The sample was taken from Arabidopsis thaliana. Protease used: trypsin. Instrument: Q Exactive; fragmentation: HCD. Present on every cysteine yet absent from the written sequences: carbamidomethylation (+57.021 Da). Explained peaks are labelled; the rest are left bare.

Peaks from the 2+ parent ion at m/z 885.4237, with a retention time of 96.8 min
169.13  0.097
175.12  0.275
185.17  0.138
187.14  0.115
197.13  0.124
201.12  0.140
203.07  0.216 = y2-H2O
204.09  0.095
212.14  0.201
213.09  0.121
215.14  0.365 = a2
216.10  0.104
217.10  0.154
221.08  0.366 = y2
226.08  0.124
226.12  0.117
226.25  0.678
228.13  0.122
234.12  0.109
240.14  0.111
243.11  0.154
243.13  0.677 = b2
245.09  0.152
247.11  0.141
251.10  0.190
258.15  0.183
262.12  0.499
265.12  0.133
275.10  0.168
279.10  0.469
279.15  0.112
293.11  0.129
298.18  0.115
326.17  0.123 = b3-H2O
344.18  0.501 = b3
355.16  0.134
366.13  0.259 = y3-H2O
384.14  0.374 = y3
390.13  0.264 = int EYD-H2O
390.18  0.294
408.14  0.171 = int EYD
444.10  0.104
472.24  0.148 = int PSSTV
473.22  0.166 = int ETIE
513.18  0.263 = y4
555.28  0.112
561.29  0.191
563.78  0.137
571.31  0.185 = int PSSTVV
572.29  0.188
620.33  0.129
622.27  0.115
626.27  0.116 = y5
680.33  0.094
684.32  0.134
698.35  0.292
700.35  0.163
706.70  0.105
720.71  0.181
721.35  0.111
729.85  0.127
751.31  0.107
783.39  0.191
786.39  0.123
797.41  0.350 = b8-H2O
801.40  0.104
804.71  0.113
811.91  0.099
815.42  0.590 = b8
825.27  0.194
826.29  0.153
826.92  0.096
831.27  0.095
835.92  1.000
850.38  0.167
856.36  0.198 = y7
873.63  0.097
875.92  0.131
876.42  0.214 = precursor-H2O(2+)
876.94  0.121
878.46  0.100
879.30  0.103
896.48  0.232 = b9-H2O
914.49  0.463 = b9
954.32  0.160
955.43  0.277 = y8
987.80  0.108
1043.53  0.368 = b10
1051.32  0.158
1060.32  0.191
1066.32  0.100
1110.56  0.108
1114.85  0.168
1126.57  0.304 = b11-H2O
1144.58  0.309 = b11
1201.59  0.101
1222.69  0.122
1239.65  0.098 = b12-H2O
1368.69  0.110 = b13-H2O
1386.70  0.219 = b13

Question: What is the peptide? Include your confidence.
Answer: IETPSSTVVETIEYDS
Match confidence: confident